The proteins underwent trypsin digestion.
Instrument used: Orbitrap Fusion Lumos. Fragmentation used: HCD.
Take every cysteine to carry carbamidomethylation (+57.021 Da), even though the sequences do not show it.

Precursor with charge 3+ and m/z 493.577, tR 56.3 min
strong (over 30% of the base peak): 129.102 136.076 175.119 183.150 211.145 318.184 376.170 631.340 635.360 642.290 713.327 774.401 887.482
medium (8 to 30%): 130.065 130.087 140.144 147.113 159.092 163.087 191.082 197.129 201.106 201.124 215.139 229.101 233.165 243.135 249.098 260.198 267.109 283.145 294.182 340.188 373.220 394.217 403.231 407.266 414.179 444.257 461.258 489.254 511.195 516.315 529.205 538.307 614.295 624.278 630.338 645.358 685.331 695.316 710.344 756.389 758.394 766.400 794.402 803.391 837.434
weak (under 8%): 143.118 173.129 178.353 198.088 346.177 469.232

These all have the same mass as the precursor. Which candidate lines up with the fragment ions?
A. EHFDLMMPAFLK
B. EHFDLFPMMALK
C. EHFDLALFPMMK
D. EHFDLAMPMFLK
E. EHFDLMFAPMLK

The answer is D.

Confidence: 0.99
Explained peaks:
| m/z | ion |
|---|---|
| 129.102 | y1-H2O |
| 130.087 | y1-NH3 |
| 147.113 | y1 |
| 249.098 | b2-H2O |
| 260.198 | y2 |
| 267.109 | b2 |
| 318.184 | y5 2+ |
| 376.170 | int PMF |
| 407.266 | y3 |
| 414.179 | b3 |
| 489.254 | int PMFL |
| 511.195 | b4-H2O |
| 529.205 | b4 |
| 538.307 | y4 |
| 614.295 | a5 |
| 624.278 | b5-H2O |
| 635.360 | y5 |
| 642.290 | b5 |
| 685.331 | a6 |
| 695.316 | b6-H2O |
| 713.327 | b6 |
| 766.400 | y6 |
| 837.434 | y7 |